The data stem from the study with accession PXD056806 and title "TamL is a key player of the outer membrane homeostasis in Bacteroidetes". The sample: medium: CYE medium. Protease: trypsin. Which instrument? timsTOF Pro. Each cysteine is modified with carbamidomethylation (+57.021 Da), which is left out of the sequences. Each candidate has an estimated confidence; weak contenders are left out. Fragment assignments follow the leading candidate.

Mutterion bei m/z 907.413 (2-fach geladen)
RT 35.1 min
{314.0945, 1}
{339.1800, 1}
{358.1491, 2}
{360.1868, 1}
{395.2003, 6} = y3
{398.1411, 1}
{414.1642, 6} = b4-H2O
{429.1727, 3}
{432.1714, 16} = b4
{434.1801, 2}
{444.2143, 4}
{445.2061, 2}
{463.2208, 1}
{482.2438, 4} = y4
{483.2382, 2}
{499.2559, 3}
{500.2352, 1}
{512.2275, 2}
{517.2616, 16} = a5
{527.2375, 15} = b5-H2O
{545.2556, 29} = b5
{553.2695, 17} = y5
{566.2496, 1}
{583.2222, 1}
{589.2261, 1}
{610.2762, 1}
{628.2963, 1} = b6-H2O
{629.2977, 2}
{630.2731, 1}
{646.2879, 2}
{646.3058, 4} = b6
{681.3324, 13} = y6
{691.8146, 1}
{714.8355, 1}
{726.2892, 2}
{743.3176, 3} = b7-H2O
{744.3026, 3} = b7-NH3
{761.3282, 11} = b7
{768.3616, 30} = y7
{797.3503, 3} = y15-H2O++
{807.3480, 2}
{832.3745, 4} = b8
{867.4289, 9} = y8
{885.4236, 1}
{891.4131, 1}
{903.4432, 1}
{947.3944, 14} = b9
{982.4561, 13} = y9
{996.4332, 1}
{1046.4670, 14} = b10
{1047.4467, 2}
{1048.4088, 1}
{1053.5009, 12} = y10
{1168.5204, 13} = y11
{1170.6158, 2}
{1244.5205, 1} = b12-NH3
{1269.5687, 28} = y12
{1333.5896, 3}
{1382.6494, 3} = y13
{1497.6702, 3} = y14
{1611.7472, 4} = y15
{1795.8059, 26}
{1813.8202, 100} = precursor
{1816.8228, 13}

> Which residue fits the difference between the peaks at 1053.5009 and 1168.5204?
Spacing 115.0195 -> aspartate (D), residue mass 115.0269.

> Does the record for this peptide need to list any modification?
No reportable modification.

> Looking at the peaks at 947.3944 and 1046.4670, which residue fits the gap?
The difference is 99.0726, which corresponds to valine (V), residue mass 99.0684.

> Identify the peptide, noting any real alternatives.
TTNDITDADVSQASGYR [99%]

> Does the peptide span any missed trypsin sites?
Missed sites: 0.

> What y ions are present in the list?
y3, y4, y5, y6, y7, y8, y9, y10, y11, y12, y13, y14 and y15.

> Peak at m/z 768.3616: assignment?
Assignment for m/z 768.3616: y7, i.e. the last 7 residues (SQASGYR), charge 1+.